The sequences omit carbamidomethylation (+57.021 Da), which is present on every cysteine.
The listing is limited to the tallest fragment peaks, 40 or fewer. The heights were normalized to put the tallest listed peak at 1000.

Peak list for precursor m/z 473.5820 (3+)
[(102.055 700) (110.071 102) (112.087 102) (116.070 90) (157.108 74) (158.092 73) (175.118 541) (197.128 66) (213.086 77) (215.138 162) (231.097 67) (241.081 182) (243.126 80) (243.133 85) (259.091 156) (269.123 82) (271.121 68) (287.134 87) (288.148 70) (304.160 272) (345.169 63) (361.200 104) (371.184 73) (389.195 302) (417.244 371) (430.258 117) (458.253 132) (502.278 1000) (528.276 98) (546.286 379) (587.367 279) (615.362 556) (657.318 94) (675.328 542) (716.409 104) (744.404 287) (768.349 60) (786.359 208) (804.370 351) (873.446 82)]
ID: RMTLLEEELER - 99%
Elemental formula: C59H103N17O21S | Calculated monoisotopic mass: 1417.7235 Da | Error: +0.5 ppm | Matched intensity: 90% | Cleavages seen: 9 of 10 | Protein match: BMA-LEV-11, isoform e (Bma-lev-11, A0A0J9YBS9) | Position in protein: 102-112 | Order not fixed by the main ion series: R1-M2
Explained peaks:
ion	m/z
b(4)	502.278
imm E	102.055
b(5)	615.362
y(5)	675.328
y(1)	175.118
y(4)	546.286
y(3)	417.244
y(6)	804.370
b(3)	389.195
b(6)	744.404
a(5)	587.367
y(2)	304.160
y(6)-H2O	786.359
EE-H2O internal	241.081
TL internal	215.138
EE internal	259.091
a(6)	716.409
a(3)	361.200
imm R-NH3	112.087
y(4)-H2O	528.276
y(5)-H2O	657.318
y(2)-NH3	287.134
LE internal	243.133
b(7)	873.446
y(1)-H2O	157.108
y(1)-NH3	158.092
b(3)-H2O	371.184
b(2)	288.148
b(2)-NH3	271.121
EE-CO internal	231.097
TL-H2O internal	197.128

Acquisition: The biological material was derived from Brugia malayi. Experimental condition: material: whole worms; time: adult male; treatment: PNGase F deglycosylation in 18O water; extract: total tryptic peptides (no enrichment). Digestion was done with trypsin. Which instrument? Q Exactive.